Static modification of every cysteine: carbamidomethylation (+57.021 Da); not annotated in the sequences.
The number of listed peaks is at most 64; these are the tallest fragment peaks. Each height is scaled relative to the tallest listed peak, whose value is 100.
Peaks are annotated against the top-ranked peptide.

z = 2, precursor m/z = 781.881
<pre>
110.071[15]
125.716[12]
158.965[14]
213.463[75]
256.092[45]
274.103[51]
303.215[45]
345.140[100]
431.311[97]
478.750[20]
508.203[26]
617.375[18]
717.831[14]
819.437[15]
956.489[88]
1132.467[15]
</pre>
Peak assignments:
- b4, 345.14
- y3, 431.31
- y8, 956.49
- b3, 274.10
- y2, 303.22
- b3-H2O, 256.09
- b5, 508.20
- y8++, 478.75
- y5, 617.38
- y7, 819.44
- immonium H, 110.07
- b11, 1132.47
Putative IDs:
#1 (ac)-SSGAYVHSDADKRK, 99%
Chemical formula: C65H103N21O24
Theoretical neutral mass: 1561.7485 Da
Explained intensity: 82%
Backbone bonds with an ion: 8 of 13
Order not shown by the fragments: S1-G3, S8-D9, A10-D11, R13-K14

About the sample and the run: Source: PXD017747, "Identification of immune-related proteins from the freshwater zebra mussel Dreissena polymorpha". Sample organism: Dreissena polymorpha. Protease: trypsin. The spectra were recorded on Q Exactive HF.